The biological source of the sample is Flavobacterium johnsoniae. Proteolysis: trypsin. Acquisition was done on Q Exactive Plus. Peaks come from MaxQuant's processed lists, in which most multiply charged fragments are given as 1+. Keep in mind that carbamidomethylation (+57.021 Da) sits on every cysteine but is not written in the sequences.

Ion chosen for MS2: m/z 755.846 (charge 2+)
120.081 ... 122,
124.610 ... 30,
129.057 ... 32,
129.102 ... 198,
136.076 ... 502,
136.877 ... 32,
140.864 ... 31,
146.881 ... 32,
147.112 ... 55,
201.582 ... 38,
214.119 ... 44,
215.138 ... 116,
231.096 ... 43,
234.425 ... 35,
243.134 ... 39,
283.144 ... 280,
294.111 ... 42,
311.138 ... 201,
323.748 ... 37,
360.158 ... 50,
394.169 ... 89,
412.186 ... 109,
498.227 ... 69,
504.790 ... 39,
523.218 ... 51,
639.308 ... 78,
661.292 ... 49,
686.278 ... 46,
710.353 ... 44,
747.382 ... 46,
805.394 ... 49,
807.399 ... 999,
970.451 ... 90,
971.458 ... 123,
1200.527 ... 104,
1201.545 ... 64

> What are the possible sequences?
#1 YFTEYPAGSGQYK, probability 99%

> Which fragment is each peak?
ion	m/z
y8	807.40
imm. Y	136.08
a2	283.14
b2	311.14
y1-H2O	129.10
imm. F	120.08
b3	412.19
y9	970.45
y6	639.31
internal PAGSGQ	498.23
y1	147.11
b4-H2O	523.22
b5-H2O	686.28
y7	710.35
internal TE	231.10